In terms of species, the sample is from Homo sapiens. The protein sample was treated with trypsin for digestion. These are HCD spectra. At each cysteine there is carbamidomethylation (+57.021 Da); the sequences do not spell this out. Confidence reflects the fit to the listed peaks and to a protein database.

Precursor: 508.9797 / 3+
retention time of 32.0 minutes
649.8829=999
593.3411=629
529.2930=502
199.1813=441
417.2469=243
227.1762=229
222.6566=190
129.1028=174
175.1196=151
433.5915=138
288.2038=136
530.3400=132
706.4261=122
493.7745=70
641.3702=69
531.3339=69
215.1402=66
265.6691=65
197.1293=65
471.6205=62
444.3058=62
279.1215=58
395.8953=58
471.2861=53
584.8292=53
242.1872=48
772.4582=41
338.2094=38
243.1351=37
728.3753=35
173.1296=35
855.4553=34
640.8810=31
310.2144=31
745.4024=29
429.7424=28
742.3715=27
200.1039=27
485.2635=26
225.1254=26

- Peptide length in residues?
  Its length is 13 residues.

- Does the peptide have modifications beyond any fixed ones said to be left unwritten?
  None.

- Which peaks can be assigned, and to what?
  175.1196 = y1 +R, 444.3058 = y3 +IR, 222.6566 = y3++, 745.4024 = y6 +GED, 429.7424 = y7++ +L, 493.7745 = y8++ +Q, 529.2930 = y9++ +A, 593.3411 = y10++ +K, 395.8953 = y10+++, 649.8829 = y11++ +I, 433.5915 = y11+++, 706.4261 = y12++ +I, 471.2861 = y12+++, 227.1762 = b2 +LI, 728.3753 = y6-NH3, 485.2635 = y8-NH3++, 584.8292 = y10-NH3++, 640.8810 = y11-H2O++, 641.3702 = y11-NH3++, 199.1813 = a2, 200.1039 = int. AQ, 242.1872 = int. IK, 471.6205 = y12+++ isotope

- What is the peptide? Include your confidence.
  LIIKAQLGEDIRR
Confidence: 99%